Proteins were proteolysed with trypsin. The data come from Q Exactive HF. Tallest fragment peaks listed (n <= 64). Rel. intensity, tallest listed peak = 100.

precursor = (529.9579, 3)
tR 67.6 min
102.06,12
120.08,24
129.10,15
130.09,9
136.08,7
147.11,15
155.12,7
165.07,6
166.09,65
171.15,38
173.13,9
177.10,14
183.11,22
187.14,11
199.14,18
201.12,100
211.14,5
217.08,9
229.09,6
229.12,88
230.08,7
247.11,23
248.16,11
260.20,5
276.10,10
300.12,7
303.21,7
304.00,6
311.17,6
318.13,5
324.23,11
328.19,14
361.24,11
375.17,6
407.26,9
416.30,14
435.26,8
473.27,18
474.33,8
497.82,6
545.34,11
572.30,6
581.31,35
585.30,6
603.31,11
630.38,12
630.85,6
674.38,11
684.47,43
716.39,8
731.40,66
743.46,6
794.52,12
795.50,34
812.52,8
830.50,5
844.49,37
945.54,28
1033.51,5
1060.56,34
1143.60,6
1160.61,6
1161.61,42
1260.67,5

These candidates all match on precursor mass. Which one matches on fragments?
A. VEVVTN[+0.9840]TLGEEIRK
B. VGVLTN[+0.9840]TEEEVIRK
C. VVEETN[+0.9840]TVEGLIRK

A = VEVVTN[+0.9840]TLGEEIRK.

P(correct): 0.99
Fragment assignments: y1 = 147.11 | y2 = 303.21 | y3 = 416.30 | y4 = 545.34 | y5 = 674.38 | y6 = 731.40 | y7 = 844.49 | y8 = 945.54 | y8(2+) = 473.27 | y9 = 1060.56 | y10 = 1161.61 | y10(2+) = 581.31 | y11(2+) = 630.85 | b2 = 229.12 | b3 = 328.19 | y1-H2O = 129.10 | y1-NH3 = 130.09 | y10-H2O = 1143.60 | y10-H2O(2+) = 572.30 | a2 = 201.12 | internal-VV-CO = 171.15 | internal-VV = 199.14 | internal-TN[+0.9840] = 217.08 | internal-TN[+0.9840]T-H2O = 300.12 | internal-TN[+0.9840]T = 318.13 | immonium E = 102.06